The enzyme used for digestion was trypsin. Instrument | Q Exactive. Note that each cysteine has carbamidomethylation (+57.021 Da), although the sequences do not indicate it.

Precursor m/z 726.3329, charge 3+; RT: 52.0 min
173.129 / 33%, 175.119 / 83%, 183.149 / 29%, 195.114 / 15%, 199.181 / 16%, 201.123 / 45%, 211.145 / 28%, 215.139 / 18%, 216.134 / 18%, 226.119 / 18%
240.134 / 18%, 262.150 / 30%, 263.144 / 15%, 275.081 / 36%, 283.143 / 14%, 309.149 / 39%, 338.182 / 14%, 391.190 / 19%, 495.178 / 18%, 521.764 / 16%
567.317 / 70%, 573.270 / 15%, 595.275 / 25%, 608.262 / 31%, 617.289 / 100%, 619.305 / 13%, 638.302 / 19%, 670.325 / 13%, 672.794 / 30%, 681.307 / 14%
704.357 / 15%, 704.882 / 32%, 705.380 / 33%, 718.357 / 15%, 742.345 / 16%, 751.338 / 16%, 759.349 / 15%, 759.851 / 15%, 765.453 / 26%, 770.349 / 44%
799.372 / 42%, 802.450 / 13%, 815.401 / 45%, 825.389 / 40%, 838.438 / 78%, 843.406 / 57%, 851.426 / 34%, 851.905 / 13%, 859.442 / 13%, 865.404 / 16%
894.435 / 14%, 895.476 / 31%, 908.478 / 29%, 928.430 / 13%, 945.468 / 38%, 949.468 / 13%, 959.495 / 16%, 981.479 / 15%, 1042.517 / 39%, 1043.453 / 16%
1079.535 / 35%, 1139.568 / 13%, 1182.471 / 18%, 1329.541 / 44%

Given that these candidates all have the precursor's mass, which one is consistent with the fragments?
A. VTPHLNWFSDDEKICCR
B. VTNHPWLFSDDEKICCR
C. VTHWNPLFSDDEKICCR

Select C (VTHWNPLFSDDEKICCR).

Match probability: 0.99
Peak labels:
173.13	a2
175.12	y1
201.12	b2
338.18	b3
495.18	y3
608.26	y4
638.30	b5
770.35	y12²⁺
865.40	y6
1182.47	y9
1329.54	y10